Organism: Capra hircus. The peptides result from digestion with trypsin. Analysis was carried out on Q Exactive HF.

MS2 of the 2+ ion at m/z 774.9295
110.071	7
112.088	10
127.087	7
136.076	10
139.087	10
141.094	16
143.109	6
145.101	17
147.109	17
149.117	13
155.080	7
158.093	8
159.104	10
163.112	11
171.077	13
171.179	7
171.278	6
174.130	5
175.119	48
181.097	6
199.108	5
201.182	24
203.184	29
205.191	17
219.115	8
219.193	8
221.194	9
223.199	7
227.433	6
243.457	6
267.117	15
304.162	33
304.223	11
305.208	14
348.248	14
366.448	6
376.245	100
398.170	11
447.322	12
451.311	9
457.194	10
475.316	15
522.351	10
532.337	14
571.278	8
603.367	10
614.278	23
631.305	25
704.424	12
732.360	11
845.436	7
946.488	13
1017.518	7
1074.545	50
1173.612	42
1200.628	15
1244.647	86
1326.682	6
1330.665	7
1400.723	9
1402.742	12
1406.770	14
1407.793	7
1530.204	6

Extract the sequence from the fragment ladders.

Given a precursor m/z of 774.9295 and a charge of 2+, the neutral mass equals 1547.844 Da.

Reading from the C-terminal end, the y series starts at water plus a proton (19.018):
y1 175.119: +156.101 = R
y2 304.162: +129.043 = E
y ion 631.305: +327.143 = a gap, left open
y ion 732.360: +101.055 = T
y ion 845.436: +113.076 = L/I
y ion 946.488: +101.052 = T
y ion 1017.518: +71.030 = A
y ion 1074.545: +57.027 = G
y ion 1173.612: +99.067 = V
The last y ion falls 375.24 short of MH+, which corresponds to A with the terminal +304.21

The b ladder begins at 1.007 (a proton) and is read from the N-terminus:
b1 376.245: +375.238 = A with the terminal +304.21
b2 475.316: +99.071 = V
b3 532.337: +57.021 = G
b4 603.367: +71.030 = A
b5 704.424: +101.057 = T

Reading, N- to C-terminus: [+304.2054]-AVGATLT<gap 327.143>ER (unresolved stretches are given as masses). Leu and Ile weigh the same, so both are written L.

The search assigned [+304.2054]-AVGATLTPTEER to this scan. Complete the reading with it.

The gap of 327.143 is PTE, calculated 327.143.
Peptide mass: 1547.846 Da (calculated).

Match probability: 0.99
What each peak is: 112.088 -> immonium R-NH3; 158.093 -> y1-NH3; 175.119 -> y1; 181.097 -> TP-H2O internal; 199.108 -> TP internal; 304.162 -> y2; 348.248 -> a1; 376.245 -> b1; 447.322 -> a2; 457.194 -> PTEE internal; 475.316 -> b2; 532.337 -> b3; 603.367 -> b4; 614.278 -> y5-NH3; 631.305 -> y5; 704.424 -> b5; 732.360 -> y6; 845.436 -> y7; 946.488 -> y8; 1017.518 -> y9; 1074.545 -> y10; 1173.612 -> y11